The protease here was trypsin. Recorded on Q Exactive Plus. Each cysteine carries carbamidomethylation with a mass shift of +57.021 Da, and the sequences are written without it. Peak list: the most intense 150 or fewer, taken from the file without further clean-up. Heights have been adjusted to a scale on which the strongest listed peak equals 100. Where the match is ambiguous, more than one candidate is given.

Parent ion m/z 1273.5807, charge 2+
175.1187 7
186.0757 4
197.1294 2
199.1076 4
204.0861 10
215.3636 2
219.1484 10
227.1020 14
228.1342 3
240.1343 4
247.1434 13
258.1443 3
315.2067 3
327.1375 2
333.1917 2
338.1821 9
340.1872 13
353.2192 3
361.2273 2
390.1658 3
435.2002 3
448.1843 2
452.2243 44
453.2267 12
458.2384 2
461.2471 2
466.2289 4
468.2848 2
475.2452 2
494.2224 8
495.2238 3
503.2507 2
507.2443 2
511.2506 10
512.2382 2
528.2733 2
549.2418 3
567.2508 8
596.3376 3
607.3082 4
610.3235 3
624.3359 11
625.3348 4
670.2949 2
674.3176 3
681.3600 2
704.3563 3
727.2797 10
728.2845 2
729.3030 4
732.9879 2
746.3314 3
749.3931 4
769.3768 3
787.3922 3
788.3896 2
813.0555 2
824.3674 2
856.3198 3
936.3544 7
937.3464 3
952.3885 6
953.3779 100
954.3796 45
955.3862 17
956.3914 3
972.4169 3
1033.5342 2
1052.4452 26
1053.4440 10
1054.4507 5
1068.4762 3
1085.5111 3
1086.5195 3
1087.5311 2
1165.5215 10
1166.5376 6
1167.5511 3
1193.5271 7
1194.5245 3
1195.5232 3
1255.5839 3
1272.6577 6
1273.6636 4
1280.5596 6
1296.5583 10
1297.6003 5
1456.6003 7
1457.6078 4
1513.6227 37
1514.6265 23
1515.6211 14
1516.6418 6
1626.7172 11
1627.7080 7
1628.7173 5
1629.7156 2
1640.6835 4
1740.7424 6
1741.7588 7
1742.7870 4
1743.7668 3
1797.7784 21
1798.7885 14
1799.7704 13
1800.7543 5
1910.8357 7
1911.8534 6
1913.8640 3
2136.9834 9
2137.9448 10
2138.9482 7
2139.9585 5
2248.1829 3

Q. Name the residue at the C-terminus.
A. The residue is arginine (R).

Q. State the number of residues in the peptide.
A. The peptide has 21 residues.

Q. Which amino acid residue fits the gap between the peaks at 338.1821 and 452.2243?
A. The difference is 114.0422, which corresponds to asparagine (N), residue mass 114.0429.

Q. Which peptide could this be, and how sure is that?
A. VFYPELGNIGCMIVPECN(deam)NYR 98%

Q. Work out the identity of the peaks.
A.
- 175.1187: y1
- 338.1821: y2
- 452.2243: y3
- 567.2508: y4
- 727.2797: y5
- 856.3198: y6
- 953.3779: y7
- 1052.4452: y8
- 1165.5215: y9
- 1296.5583: y10
- 1456.6003: y11
- 1513.6227: y12
- 1626.7172: y13
- 1740.7424: y14
- 1797.7784: y15
- 1910.8357: y16
- 247.1434: b2
- 749.3931: b6
- 1033.5342: b9
- 435.2002: y3-NH3
- 549.2418: y4-H2O
- 936.3544: y7-NH3
- 219.1484: a2
- 197.1294: int(VP)
- 199.1076: int(PE-CO)
- 227.1020: int(PE)
- 228.1342: int(NI)
- 340.1872: int(PEL)
- 390.1658: int(YPE)
- 503.2507: int(YPEL)
- 511.2506: int(PELGN)
- 624.3359: int(PELGNI)
- 453.2267: y3 13C
- 625.3348: int(PELGNI) 13C
- 728.2845: y5 13C
- 954.3796: y7 13C
- 955.3862: y7 13C2
- 956.3914: y7 13C3
- 1053.4440: y8 13C
- 1054.4507: y8 13C2
- 1457.6078: y11 13C
- 1514.6265: y12 13C
- 1515.6211: y12 13C2
- 1627.7080: y13 13C
- 1628.7173: y13 13C2
- 1629.7156: y13 13C3
- 1741.7588: y14 13C
- 1798.7885: y15 13C
- 1911.8534: y16 13C

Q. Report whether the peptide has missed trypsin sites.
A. Zero.

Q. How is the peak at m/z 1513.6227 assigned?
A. Assignment for m/z 1513.6227: y12, i.e. the last 12 residues (GCMIVPECNNYR), charge 1+.

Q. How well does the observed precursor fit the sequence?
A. A theoretical m/z of 1273.5793 puts the error at +1.1 ppm.